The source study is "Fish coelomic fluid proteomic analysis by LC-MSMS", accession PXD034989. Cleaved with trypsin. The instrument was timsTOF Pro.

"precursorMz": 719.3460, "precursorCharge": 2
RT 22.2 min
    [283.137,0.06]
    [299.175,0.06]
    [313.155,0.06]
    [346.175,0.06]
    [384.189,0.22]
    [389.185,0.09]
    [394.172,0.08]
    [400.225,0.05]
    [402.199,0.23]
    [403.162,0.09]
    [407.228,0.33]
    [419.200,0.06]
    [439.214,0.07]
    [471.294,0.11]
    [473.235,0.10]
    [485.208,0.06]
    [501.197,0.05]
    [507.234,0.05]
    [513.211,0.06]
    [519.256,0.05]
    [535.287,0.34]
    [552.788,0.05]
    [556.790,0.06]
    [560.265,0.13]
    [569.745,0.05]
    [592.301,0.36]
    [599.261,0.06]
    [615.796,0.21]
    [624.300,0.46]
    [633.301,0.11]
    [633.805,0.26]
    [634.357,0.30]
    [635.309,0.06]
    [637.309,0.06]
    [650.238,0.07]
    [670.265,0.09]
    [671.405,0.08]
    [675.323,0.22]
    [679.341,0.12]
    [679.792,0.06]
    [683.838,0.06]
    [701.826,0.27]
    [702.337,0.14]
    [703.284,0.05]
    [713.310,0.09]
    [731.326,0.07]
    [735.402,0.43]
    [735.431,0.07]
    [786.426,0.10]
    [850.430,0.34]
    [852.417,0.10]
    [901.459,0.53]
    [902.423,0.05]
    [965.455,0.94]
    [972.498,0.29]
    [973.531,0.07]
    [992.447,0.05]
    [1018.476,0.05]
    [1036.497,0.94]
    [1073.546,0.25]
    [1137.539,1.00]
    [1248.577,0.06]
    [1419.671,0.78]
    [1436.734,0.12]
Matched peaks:
- 407.228: y3+
- 535.287: y4+
- 634.357: y5+
- 735.402: y6+
- 850.430: y7+
- 965.455: y8+
- 1036.497: y9+
- 1137.539: y10+
- 633.301: y11++
- 402.199: b4+
- 473.235: b5+
- 703.284: b7+
- 671.405: y6-CH4SO+
- 786.426: y7-CH4SO+
- 901.459: y8-CH4SO+
- 972.498: y9-CH4SO+
- 1018.476: y9-H2O+
- 1073.546: y10-CH4SO+
- 560.265: y10-H2O++
- 1248.577: y11-NH3+
- 624.300: y11-H2O++
- 283.137: b3-H2O+
- 384.189: b4-H2O+
- 389.185: internal QM(+15.99)I
Candidates, best first:
1. ATQTADDTVQM(+15.99)IK (prob. 0.99)
Modified residues: oxidation on M11; Chemical formula: C58H100N16O24S; Precursor error: -3.0 ppm; Intensity explained: 62%; Bonds covered: 9 of 12; Neutral mass: 1436.677 Da; Stretches of unproven order: A1-T2, M11-K13